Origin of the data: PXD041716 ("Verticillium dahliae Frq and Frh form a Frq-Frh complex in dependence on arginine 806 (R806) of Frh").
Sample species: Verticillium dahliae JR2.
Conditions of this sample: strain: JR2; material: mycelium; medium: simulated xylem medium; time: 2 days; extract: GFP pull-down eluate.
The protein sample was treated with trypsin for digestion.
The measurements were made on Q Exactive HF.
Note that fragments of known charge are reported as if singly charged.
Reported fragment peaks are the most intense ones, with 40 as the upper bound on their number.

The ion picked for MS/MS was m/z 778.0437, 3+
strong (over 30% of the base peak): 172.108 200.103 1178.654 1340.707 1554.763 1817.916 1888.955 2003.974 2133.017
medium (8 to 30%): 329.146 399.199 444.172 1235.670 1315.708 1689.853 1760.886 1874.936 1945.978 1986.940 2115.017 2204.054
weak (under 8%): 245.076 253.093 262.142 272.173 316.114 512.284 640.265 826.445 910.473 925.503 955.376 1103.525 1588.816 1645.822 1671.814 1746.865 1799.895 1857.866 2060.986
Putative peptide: [Carbamidomethyl]-AAEDAGATSADHPGVVSNILHDK - 80%; none of these - 20%
Neutral mass: 2331.109 Da
Peak labels:
262.142,y2
399.199,y3
512.284,y4
826.445,y7
925.503,y8
1178.654,y11
1315.708,y12
1588.816,y15
1689.853,y16
1760.886,y17
1817.916,y18
1888.955,y19
2003.974,y20
2133.017,y21
2204.054,y22
200.103,b2
329.146,b3
444.172,b4
1799.895,y18-H2O
1986.940,y20-NH3
2115.017,y21-H2O
172.108,a2
245.076,internal-ED
253.093,internal-DH
316.114,internal-AED